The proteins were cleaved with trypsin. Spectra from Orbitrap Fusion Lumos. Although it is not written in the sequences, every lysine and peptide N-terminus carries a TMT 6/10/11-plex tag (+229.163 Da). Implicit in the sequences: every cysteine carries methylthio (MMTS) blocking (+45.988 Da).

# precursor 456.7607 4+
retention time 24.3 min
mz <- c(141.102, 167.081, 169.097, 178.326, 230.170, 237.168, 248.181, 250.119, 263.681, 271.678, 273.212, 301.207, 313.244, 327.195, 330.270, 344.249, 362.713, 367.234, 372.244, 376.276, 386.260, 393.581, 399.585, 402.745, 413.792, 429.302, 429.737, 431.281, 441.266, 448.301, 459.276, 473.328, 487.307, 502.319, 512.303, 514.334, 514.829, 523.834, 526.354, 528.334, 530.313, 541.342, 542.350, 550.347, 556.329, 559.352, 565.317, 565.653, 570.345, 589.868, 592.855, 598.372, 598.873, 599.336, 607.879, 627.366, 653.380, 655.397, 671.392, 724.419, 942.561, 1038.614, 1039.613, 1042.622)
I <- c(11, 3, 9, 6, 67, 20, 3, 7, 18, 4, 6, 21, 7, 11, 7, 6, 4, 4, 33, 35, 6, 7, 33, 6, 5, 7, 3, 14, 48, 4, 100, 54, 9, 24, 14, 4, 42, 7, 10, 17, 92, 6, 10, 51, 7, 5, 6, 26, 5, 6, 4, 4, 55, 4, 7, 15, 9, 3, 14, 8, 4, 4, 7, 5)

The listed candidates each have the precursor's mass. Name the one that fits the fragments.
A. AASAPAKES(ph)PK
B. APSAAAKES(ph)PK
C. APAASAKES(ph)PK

The answer is A. Matching b and y ions: 11 for A, 9 for B and 8 for C.

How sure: almost certain
Fragment matches:
ion	m/z
b3	459.276
b4	530.313
cleaved tag	230.170
y7-H3PO4(2+)	598.873
y2	473.328
y6-H3PO4(2+)	550.347
b3-H2O	441.266
y5-H3PO4(2+)	514.829
y1	376.276
b2	372.244
a4	502.319
b1	301.207
y2(2+)	237.168
b7(2+)	528.334
b5	627.366
y4-H3PO4	671.392
b4-H2O	512.303
a3	431.281
internal AP-CO	141.102
internal PAK	526.354
y3-H3PO4	542.350
internal KE	487.307
internal AP	169.097
internal AK	429.302
a2	344.249
a1	273.212
b8(2+)	592.855
y3-H3PO4(2+)	271.678
y6(2+)	599.336
internal PAKE	655.397